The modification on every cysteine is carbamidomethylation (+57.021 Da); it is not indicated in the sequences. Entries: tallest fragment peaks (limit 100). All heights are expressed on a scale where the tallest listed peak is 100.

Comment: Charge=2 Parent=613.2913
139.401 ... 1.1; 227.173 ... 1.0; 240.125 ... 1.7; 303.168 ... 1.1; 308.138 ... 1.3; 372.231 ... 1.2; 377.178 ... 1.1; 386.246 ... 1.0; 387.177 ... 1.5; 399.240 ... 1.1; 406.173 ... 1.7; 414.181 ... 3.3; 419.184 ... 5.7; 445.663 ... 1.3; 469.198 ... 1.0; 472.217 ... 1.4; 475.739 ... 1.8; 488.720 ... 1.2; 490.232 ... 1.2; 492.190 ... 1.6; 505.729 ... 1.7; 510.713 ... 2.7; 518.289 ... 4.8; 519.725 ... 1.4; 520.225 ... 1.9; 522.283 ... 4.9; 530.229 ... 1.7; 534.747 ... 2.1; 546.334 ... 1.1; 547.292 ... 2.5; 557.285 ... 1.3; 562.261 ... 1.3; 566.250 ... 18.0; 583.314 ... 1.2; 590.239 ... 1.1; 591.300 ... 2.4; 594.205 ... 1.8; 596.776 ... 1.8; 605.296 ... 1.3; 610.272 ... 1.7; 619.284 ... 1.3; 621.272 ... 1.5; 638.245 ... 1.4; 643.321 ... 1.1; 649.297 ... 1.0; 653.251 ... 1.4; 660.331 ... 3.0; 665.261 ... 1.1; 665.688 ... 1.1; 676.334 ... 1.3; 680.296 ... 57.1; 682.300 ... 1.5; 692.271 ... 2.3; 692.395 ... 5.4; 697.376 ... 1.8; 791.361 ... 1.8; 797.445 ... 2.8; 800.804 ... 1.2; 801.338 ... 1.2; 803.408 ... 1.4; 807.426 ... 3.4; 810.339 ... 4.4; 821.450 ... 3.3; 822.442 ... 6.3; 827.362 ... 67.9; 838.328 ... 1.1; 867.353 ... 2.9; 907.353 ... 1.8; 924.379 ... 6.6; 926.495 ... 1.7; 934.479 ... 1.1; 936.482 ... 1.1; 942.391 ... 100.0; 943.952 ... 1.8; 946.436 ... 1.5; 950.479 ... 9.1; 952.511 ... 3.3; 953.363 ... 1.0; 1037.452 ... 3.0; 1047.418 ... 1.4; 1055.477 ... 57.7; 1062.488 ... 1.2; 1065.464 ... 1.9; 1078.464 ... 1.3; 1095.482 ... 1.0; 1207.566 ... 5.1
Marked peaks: 419.184 y3 +EDR; 566.250 y4 +F; 680.296 y5 +N; 827.362 y6 +F; 414.181 y6++; 942.391 y7 +D; 1055.477 y8 +L; 660.331 b6; 810.339 y6-NH3; 924.379 y7-H2O; 1037.452 y8-H2O; 519.725 y8-NH3++; 227.173 int. LL
Match: GLLDFNFEDR, probability 0.99
Mass error: -7.7 ppm
Matched intensity: 70%
Bond coverage: 6 of 9
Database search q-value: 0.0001
Protein match: Glutamate synthase [NADH] (PDIGIT_LOCUS4190, A0A9W4UBD5)
Taxon: Periconia digitata
Precursor neutral mass: 1224.568 Da
Order not fixed by the main ion series: G1-L2, E8-R10

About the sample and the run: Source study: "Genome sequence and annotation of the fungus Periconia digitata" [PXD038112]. The origin of the sample is Periconia digitata. Sample conditions: strain: Y3 (CNCM I-4278); material: mycelium. The protease used was trypsin. Instrument = timsTOF Pro.